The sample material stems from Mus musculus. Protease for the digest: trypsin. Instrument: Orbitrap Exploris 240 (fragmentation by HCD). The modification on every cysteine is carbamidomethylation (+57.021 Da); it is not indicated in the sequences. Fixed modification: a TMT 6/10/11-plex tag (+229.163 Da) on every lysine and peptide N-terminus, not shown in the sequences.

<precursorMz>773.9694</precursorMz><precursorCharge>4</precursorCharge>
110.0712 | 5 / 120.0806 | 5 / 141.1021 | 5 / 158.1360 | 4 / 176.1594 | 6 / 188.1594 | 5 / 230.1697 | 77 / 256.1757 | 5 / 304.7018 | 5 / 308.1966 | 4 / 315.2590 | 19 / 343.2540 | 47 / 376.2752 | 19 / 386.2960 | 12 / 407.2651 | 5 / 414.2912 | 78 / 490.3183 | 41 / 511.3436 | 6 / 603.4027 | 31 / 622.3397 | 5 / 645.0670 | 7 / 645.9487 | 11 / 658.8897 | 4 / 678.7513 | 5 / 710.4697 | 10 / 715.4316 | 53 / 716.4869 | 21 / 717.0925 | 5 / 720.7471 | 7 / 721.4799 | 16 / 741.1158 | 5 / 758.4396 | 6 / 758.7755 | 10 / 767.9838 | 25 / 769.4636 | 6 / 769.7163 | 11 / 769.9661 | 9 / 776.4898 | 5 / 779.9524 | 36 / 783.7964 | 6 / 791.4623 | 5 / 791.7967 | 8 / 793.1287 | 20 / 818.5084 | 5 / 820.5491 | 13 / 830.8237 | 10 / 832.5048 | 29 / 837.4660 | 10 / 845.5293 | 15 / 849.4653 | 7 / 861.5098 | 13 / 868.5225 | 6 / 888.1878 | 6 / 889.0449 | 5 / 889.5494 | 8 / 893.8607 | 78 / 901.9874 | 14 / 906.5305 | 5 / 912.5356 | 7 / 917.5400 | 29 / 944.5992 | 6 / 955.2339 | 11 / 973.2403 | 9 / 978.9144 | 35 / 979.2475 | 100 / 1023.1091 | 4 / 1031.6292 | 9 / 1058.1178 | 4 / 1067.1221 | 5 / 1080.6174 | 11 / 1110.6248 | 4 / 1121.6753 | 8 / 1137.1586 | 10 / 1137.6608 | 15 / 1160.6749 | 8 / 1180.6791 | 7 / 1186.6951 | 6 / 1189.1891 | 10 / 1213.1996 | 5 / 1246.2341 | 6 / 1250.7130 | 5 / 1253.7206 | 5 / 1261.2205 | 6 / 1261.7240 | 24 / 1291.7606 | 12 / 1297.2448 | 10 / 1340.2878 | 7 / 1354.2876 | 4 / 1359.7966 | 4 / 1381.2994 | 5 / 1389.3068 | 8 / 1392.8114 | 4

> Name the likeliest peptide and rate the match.
LAPPLVIKEDEIRESVEIINK (prob. 99%)

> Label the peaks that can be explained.
whole tag	230.1697
internal PPL	308.1966
a(1)	315.2590
b(1)	343.2540
y(1)	376.2752
a(2)	386.2960
internal PPLV	407.2651
b(2)	414.2912
y(2)	490.3183
b(3)	511.3436
y(3)	603.4027
b(13)(3+)	645.0670
b(8)(2+)	645.9487
y(9)(2+)	658.8897
b(9)(2+)	710.4697
y(10)(2+)	715.4316
y(4)	716.4869
b(15)(3+)	717.0925
y(14)(3+)	720.7471
b(5)	721.4799
y(15)(3+)	758.4396
y(15)(3+)+i	758.7755
b(10)(2+)	767.9838
parent-H2O(4+)	769.4636
parent-NH3(4+)	769.7163
parent-NH3(4+)+i	769.9661
y(11)(2+)	779.9524
y(16)(3+)	791.4623
y(16)(3+)+i	791.7967
b(17)(3+)	793.1287
b(6)	820.5491
b(18)(3+)	830.8237
b(11)(2+)	832.5048
y(12)(2+)	837.4660
y(5)	845.5293
y(18)(3+)	861.5098
b(19)(3+)	868.5225
b(12)(2+)	889.0449
b(12)(2+)+i	889.5494
y(19)(3+)	893.8607
y(13)(2+)	901.9874
b(20)(3+)	906.5305
y(20)(3+)	917.5400
y(6)	944.5992
b(14)-NH3(2+)	1023.1091
y(7)	1031.6292
y(14)(2+)	1080.6174
y(15)(2+)	1137.1586
y(15)(2+)+i	1137.6608
y(8)	1160.6749
b(17)-NH3(2+)	1180.6791
y(16)(2+)	1186.6951
b(17)(2+)	1189.1891
y(18)(2+)	1291.7606
y(19)(2+)	1340.2878

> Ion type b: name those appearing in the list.
b1, b2, b3, b5, b6, b8, b9, b10, b11, b12, b13, b15, b17, b18, b19 and b20.

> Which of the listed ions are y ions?
y1, y2, y3, y4, y5, y6, y7, y8, y9, y10, y11, y12, y13, y14, y15, y16, y18, y19 and y20.

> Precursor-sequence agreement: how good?
Compared with the calculated m/z (773.9689), the error amounts to +0.6 ppm.

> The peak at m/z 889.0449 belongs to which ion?
The annotation at m/z 889.0449 is b(12)(2+), which stands for the first 12 residues (LAPPLVIKEDEI), charge 2+.